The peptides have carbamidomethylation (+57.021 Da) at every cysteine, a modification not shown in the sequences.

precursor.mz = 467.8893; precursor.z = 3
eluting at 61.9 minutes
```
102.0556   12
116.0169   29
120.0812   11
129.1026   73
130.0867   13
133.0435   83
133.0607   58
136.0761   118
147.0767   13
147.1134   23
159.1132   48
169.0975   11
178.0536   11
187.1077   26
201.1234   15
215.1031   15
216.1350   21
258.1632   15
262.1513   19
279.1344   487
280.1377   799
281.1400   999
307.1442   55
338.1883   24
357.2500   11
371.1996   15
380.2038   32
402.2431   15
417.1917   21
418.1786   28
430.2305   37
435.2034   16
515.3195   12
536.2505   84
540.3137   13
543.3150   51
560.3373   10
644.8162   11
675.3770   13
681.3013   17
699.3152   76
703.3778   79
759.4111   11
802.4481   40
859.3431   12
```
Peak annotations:
  136.0761 immonium Y
  536.2505 y4
  133.0435 immonium C(cam)
  699.3152 y5
  129.1026 y1-H2O
  307.1442 y2
  543.3150 b5
  430.2305 b4
  418.1786 y3-NH3
  147.1134 y1
  216.1350 b2
  417.1917 y3-H2O
  681.3013 y5-H2O
  435.2034 y3
  130.0867 y1-NH3
  515.3195 a5
  859.3431 y6
Best candidate: SKVDICYTQCK
Confidence: 99%
Formula: C58H96N16O20S2
Error: +2.3 ppm
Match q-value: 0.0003
Protein: Anaphase-promoting complex subunit CDC16 (CDC16, P09798)
Protein positions: 468-478
Species: Saccharomyces cerevisiae
Measured neutral mass: 1400.646 Da
Order not shown by the fragments: S1-K2, V3-D4

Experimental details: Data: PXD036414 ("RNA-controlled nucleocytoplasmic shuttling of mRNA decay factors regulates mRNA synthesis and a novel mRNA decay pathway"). Source organism: Saccharomyces cerevisiae. Conditions of this sample: treatment: anti-FLAG pull-down (bait Xrn1-FLAG); extract: SDS-PAGE in-gel tryptic digest. Proteolysis: trypsin. Instrument: Q Exactive (fragmentation by HCD).